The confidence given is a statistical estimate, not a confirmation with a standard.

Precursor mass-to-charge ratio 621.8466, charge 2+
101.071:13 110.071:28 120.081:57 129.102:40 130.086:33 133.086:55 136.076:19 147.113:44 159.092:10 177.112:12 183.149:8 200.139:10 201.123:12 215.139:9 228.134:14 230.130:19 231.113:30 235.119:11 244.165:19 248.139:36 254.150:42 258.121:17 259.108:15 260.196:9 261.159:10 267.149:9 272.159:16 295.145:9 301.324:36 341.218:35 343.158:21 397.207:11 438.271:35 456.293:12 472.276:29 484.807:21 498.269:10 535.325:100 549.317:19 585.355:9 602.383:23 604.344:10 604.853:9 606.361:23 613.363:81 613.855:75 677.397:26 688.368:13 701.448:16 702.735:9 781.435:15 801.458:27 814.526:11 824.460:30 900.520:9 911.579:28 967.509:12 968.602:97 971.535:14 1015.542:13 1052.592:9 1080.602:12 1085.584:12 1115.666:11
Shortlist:
- ASLFFAAPPPPK: confident
Modifications: none
Elemental formula: C62H91N13O14
Calculated monoisotopic mass: 1241.6808 Da
Precursor mass error: -1.8 ppm
Cleavages seen: 9 of 11
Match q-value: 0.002
Order not fixed by the main ion series: A1-L3
Identified fragments: imm F at 120.081; y1-H2O at 129.102; y1-NH3 at 130.086; y1 at 147.113; y2 at 244.165; b3-H2O at 254.150; b3 at 272.159; y3 at 341.218; y4 at 438.271; y5 at 535.325; y6 at 606.361; y7 at 677.397; y8 at 824.460; y9 at 971.535
Probable second peptide in the scan: QFGPLVRWLK [z=2] - y2 at 260.196; y5 at 701.448; y6 at 814.526; y7 at 911.579; y8 at 968.602; y9 at 1115.666

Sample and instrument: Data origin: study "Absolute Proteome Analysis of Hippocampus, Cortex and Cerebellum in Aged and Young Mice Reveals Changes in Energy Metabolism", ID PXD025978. Sample source (organism): Mus musculus. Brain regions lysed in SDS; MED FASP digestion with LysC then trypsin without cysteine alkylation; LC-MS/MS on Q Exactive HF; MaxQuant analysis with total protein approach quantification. Sample details: strain: C57BL/10J; extract: SDS lysate, MED FASP LysC and trypsin digest. Digested with trypsin. Measured on Q Exactive HF (HCD).